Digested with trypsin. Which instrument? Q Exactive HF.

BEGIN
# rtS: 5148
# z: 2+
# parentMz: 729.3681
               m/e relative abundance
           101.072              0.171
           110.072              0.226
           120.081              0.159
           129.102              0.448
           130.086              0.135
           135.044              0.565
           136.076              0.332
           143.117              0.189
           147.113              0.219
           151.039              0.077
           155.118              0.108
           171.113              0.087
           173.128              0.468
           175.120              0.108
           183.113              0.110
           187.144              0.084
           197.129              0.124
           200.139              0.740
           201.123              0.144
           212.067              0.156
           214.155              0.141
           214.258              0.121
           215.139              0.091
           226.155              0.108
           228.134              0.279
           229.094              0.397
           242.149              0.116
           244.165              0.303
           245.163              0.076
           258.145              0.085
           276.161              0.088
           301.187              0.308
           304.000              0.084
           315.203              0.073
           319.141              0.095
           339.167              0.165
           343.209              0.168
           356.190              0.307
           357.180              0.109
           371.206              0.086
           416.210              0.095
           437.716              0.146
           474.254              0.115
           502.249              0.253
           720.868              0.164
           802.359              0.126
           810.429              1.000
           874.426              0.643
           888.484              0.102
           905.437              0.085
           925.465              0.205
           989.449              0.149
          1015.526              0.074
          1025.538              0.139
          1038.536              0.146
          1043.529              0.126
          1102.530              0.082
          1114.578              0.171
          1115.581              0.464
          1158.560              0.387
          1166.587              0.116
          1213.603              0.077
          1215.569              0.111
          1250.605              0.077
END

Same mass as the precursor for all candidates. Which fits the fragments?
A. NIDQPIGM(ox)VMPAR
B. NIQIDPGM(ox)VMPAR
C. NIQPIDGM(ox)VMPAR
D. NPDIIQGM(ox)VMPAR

Candidate B, NIQIDPGM(ox)VMPAR. Matched fragment ions of the b and y series: 5 for A, 9 for B, 6 for C and 4 for D.

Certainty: good
Other possibilities: NIQIDPGMVM(ox)PAR	speculative
What each peak is for the leading candidate: 101.07 is Q immonium, 175.12 is y1, 200.14 is a2, 228.13 is b2, 339.17 is b3-NH3, 343.21 is y3, 356.19 is b3, 357.18 is QID internal, 437.72 is y8 2+, 474.25 is y4, 810.43 is y8-CH4SO, 874.43 is y8, 989.45 is y9, 1038.54 is y10-CH4SO, 1102.53 is y10